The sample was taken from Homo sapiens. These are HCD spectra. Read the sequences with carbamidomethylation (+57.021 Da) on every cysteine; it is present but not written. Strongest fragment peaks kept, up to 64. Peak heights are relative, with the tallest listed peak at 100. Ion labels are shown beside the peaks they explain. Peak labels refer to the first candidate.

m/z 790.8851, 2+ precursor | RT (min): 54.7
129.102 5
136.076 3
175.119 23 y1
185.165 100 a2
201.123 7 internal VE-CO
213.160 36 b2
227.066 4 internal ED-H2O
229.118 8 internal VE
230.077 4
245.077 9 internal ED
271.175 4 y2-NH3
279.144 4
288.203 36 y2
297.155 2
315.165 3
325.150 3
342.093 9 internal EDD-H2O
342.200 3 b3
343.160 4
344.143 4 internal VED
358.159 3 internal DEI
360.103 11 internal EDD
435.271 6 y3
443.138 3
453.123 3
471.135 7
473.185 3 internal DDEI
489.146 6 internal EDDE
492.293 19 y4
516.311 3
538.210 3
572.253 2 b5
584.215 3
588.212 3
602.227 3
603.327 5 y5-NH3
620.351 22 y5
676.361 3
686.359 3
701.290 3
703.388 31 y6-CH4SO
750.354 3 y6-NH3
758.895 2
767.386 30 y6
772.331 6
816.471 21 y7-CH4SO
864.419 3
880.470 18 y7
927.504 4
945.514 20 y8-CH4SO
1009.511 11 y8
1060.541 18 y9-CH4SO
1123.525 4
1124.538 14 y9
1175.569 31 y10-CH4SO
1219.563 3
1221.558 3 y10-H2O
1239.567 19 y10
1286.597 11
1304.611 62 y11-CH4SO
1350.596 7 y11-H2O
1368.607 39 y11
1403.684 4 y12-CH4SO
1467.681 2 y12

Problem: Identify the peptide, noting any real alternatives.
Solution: LVEDDEIM(+15.99)QGFIR, probability 0.99